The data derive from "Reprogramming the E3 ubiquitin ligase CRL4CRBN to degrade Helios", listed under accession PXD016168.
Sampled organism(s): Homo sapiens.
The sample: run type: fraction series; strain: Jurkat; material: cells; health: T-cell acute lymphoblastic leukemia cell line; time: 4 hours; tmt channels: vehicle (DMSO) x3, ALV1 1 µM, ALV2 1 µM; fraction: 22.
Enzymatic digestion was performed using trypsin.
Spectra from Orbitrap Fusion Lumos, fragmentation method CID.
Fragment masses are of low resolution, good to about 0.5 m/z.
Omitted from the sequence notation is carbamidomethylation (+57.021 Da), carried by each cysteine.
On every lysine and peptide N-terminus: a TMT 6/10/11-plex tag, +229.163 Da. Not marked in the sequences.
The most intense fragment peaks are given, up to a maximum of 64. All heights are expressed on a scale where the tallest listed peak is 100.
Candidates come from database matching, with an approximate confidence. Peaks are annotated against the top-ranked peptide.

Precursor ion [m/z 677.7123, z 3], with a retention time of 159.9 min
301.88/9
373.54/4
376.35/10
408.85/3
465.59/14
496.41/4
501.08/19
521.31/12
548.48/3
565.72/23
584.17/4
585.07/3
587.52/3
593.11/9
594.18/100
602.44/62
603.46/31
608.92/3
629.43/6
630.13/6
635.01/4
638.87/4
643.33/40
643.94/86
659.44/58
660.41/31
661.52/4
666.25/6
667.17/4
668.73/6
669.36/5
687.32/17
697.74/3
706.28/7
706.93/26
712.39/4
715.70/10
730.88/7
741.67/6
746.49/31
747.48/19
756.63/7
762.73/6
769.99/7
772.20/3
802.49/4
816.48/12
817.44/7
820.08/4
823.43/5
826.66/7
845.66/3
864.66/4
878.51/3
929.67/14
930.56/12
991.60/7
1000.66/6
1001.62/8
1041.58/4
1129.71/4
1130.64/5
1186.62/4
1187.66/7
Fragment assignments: 376.35 y1 +K | 602.44 y3 +PE | 301.88 y3^2 | 659.44 y4 +G | 746.49 y5 +S | 816.48 b5 | 929.67 b6 +L | 465.59 b6^2 | 1000.66 b7 +A | 501.08 b7^2 | 1129.71 b8 +E | 565.72 b8^2 | 1186.62 b9 +G | 594.18 b9^2 | 643.33 b10^2 +V | 687.32 b11^2 +S | 715.70 b12^2 +G | 603.46 y3 iso1 | 660.41 y4 iso1 | 747.48 y5 iso1 | 817.44 b5 iso1
ID: LDNMLLAEGVSGPEK
Reliability: 0.99
Also possible: -
Modified residues: only the fixed ones | Chemical formula: C83[13C]8H153N19[15N]2O28S | Calculated monoisotopic mass: 2030.1124 Da | Mass error: +1.3 ppm | Explained intensity: 61% | Bonds covered: 9 of 14 | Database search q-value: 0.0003 | Organism: Homo sapiens | Precursor neutral mass: 2030.115 Da